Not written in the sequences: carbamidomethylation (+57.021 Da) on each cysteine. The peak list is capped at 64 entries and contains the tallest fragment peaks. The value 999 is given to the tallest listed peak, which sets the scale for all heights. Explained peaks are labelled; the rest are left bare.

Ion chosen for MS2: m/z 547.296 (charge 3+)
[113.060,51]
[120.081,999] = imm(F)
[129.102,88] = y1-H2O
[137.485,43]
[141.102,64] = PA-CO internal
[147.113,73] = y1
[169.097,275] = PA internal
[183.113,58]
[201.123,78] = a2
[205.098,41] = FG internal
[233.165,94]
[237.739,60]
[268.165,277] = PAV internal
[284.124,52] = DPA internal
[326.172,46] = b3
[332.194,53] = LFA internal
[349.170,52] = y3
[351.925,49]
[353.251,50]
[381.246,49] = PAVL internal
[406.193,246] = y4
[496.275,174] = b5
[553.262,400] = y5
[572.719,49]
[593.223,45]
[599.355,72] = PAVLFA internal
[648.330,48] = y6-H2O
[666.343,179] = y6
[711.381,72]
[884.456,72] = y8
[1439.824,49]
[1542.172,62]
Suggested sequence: IDPAVLFAFLFGSDK (confidence 99%)
PTMs: none
Molecular formula: C80H118N16O21
Intensity explained: 83%
Cleavages seen: 8 of 14
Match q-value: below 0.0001
Taxon: Phaeodactylum tricornutum
Order taken from the database: I1-P3, A4-V5, L6-F7, A8-F9, S13-D14

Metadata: The sample comes from Phaeodactylum tricornutum. The protease used was trypsin. Acquired on Q Exactive Plus.